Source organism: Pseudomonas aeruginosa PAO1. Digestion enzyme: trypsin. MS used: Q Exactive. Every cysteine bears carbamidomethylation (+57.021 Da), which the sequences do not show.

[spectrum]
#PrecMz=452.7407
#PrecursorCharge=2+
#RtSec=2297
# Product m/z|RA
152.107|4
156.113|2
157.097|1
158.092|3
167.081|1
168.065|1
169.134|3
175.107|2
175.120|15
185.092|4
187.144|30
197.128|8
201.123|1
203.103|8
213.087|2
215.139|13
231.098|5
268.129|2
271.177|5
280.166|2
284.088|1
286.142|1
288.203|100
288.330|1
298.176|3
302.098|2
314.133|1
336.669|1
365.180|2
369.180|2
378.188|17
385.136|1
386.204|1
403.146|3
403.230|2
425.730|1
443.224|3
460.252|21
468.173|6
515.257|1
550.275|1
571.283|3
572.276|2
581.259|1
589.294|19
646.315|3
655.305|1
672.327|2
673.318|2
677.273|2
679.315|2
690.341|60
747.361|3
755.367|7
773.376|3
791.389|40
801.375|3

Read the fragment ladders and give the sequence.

Precursor: m/z 452.7407; charge: 2+; neutral mass: 903.467 Da.

Reading from the C-terminal end, the y series starts at water plus a proton (19.018):
y1 175.120: +156.102 = R
y2 288.203: +113.083 = L/I
y3 403.230: +115.027 = D
y4 460.252: +57.022 = G
y5 589.294: +129.042 = E
y6 690.341: +101.047 = T
y7 791.389: +101.048 = T
Remaining mass between the last y ion and MH+: 113.09 = L/I

Peptide match ITTEGDLR; calc. mass 903.466 Da. These steps cannot tell L from I.

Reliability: near certain
Ion assignments:
* 288.203 = y(2)+
* 690.341 = y(6)+
* 791.389 = y(7)+
* 187.144 = a(2)+
* 460.252 = y(4)+
* 589.294 = y(5)+
* 175.120 = y(1)+
* 215.139 = b(2)+
* 197.128 = b(2)-H2O+
* 203.103 = internal-TT
* 231.098 = internal-TE
* 271.177 = y(2)-NH3+
* 185.092 = internal-TT-H2O
* 298.176 = b(3)-H2O+
* 773.376 = y(7)-H2O+
* 403.146 = internal-TEGD
* 571.283 = y(5)-H2O+
* 158.092 = y(1)-NH3+
* 443.224 = y(4)-NH3+
* 673.318 = y(6)-NH3+
* 213.087 = internal-TE-H2O
* 302.098 = internal-EGD
* 175.107 = internal-TT-CO
* 672.327 = y(6)-H2O+
* 403.230 = y(3)+
* 284.088 = internal-EGD-H2O
* 336.669 = y(6)-H2O++
* 286.142 = y(5)-H2O++
* 386.204 = y(3)-NH3+